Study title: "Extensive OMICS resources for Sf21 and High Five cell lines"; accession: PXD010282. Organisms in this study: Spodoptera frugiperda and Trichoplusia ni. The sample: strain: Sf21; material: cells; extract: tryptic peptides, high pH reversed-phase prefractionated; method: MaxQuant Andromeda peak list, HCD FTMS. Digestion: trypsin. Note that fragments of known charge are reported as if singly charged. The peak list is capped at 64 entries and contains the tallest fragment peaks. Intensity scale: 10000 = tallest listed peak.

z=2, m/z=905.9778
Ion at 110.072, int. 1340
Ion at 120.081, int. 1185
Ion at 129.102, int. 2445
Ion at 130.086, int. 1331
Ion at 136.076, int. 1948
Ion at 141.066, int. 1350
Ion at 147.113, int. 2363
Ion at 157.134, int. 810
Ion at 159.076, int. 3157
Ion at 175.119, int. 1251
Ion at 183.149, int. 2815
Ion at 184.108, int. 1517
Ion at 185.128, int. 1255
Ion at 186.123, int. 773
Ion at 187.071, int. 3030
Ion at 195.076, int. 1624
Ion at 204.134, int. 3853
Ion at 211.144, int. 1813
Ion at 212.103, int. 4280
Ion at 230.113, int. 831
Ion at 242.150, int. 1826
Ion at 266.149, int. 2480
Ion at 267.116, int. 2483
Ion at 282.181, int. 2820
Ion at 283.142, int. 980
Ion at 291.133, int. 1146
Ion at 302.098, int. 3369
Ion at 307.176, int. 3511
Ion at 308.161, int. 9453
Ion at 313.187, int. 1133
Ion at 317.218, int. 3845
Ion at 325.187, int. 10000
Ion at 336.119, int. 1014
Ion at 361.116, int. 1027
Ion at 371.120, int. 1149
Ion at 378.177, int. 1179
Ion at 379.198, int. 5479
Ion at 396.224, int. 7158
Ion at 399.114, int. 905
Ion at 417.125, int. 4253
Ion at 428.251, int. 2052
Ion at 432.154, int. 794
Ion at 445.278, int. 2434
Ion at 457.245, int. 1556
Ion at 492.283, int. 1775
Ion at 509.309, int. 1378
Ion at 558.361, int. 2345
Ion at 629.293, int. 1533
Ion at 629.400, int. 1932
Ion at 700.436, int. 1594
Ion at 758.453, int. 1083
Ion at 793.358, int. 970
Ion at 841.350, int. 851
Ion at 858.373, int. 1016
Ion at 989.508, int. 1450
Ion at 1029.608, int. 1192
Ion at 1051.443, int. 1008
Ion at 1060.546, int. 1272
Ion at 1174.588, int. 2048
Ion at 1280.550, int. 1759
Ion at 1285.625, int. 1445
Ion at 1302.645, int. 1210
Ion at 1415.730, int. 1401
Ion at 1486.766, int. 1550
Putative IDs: {"NPIALQNAC[Carbamidomethyl]EAALQLGK": "99%"}
Modifications: carbamidomethylation on C9; Elemental formula: C77H131N23O25S; Calculated monoisotopic mass: 1809.9407 Da
Fragment ions:
Ion at 110.072, int. 1340 "unassigned"
Ion at 120.081, int. 1185 "unassigned"
Ion at 129.102, int. 2445 "y_1-H2O"
Ion at 130.086, int. 1331 "y_1-NH3"
Ion at 136.076, int. 1948 "unassigned"
Ion at 141.066, int. 1350 "unassigned"
Ion at 147.113, int. 2363 "y_1"
Ion at 157.134, int. 810 "internal IA-CO"
Ion at 159.076, int. 3157 "unassigned"
Ion at 175.119, int. 1251 "unassigned"
Ion at 183.149, int. 2815 "internal PI-CO"
Ion at 184.108, int. 1517 "a_2"
Ion at 185.128, int. 1255 "internal IA"
Ion at 186.123, int. 773 "y_2-H2O"
Ion at 187.071, int. 3030 "unassigned"
Ion at 195.076, int. 1624 "b_2-NH3"
Ion at 204.134, int. 3853 "y_2"
Ion at 211.144, int. 1813 "internal PI"
Ion at 212.103, int. 4280 "b_2"
Ion at 230.113, int. 831 "unassigned"
Ion at 242.150, int. 1826 "internal LQ"
Ion at 266.149, int. 2480 "unassigned"
Ion at 267.116, int. 2483 "unassigned"
Ion at 282.181, int. 2820 "internal PIA"
Ion at 283.142, int. 980 "unassigned"
Ion at 291.133, int. 1146 "unassigned"
Ion at 302.098, int. 3369 "unassigned"
Ion at 307.176, int. 3511 "b_3-H2O"
Ion at 308.161, int. 9453 "b_3-NH3"
Ion at 313.187, int. 1133 "internal ALQ"
Ion at 317.218, int. 3845 "y_3"
Ion at 325.187, int. 10000 "b_3"
Ion at 336.119, int. 1014 "unassigned"
Ion at 361.116, int. 1027 "internal AC[Carbamidomethyl]E"
Ion at 371.120, int. 1149 "unassigned"
Ion at 378.177, int. 1179 "unassigned"
Ion at 379.198, int. 5479 "b_4-NH3"
Ion at 396.224, int. 7158 "b_4"
Ion at 399.114, int. 905 "unassigned"
Ion at 417.125, int. 4253 "unassigned"
Ion at 428.251, int. 2052 "y_4-NH3"
Ion at 432.154, int. 794 "internal AC[Carbamidomethyl]EA"
Ion at 445.278, int. 2434 "y_4"
Ion at 457.245, int. 1556 "unassigned"
Ion at 492.283, int. 1775 "b_5-NH3"
Ion at 509.309, int. 1378 "b_5"
Ion at 558.361, int. 2345 "y_5"
Ion at 629.293, int. 1533 "unassigned"
Ion at 629.400, int. 1932 "y_6"
Ion at 700.436, int. 1594 "y_7"
Ion at 758.453, int. 1083 "unassigned"
Ion at 793.358, int. 970 "unassigned"
Ion at 841.350, int. 851 "unassigned"
Ion at 858.373, int. 1016 "unassigned"
Ion at 989.508, int. 1450 "y_9"
Ion at 1029.608, int. 1192 "unassigned"
Ion at 1051.443, int. 1008 "unassigned"
Ion at 1060.546, int. 1272 "y_10"
Ion at 1174.588, int. 2048 "y_11"
Ion at 1280.550, int. 1759 "unassigned"
Ion at 1285.625, int. 1445 "y_12-NH3"
Ion at 1302.645, int. 1210 "y_12"
Ion at 1415.730, int. 1401 "y_13"
Ion at 1486.766, int. 1550 "y_14"